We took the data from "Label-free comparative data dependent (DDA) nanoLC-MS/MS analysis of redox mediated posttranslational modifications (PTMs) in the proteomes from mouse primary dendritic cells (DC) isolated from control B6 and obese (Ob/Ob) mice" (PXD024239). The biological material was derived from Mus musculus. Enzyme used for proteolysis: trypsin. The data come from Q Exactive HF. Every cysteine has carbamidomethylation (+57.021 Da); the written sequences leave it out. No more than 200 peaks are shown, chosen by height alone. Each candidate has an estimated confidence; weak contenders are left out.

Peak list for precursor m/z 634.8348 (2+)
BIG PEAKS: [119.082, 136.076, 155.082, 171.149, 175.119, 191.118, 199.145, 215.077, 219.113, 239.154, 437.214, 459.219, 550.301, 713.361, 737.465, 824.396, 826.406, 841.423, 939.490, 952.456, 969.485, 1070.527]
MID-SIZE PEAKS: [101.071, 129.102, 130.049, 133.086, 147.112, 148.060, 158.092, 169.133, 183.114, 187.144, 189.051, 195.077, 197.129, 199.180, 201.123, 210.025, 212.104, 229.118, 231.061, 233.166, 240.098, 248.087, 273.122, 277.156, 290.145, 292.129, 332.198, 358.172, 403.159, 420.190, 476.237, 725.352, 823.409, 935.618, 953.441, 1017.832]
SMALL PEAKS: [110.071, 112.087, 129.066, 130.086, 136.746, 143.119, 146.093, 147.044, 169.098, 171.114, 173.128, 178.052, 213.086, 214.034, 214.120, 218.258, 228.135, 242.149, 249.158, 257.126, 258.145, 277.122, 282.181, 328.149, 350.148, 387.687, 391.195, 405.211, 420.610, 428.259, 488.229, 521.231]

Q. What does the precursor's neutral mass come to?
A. With 1.00728 as the proton mass, (m/z − 1.00728) × 2 = 1267.655 Da.

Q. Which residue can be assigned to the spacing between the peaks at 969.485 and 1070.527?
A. The distance between the peaks is 101.042, which fits the residue mass of threonine (T), 101.048.

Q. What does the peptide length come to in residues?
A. 10 amino acid residues.

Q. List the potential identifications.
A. VVTQQYLFDR, 99%

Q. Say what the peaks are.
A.
175.119 y1+
290.145 y2+
437.214 y3+
550.301 y4+
713.361 y5+
841.423 y6+
969.485 y7+
1070.527 y8+
199.145 b2+
158.092 y1-NH3+
273.122 y2-NH3+
420.190 y3-NH3+
823.409 y6-H2O+
824.396 y6-NH3+
952.456 y7-NH3+
476.237 y7-H2O++
282.181 b3-H2O+
171.149 a2+
173.128 int(VT-CO)
183.114 int(VT-H2O)
201.123 int(VT)
249.158 int(YL-CO)
257.126 int(QQ)
277.156 int(YL)
292.129 int(QY)
358.172 int(TQQ)
405.211 int(QYL)
101.071 Imm-Q
112.087 Imm-R-NH3
136.076 Imm-Y

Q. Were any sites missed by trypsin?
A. Missed sites: 0.

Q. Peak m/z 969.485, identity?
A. What appears at m/z 969.485 is y7+, namely the last 7 residues (QQYLFDR), charge 1+.

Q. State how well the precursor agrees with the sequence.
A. Referenced to the computed m/z of 634.8353, the error is -0.8 ppm.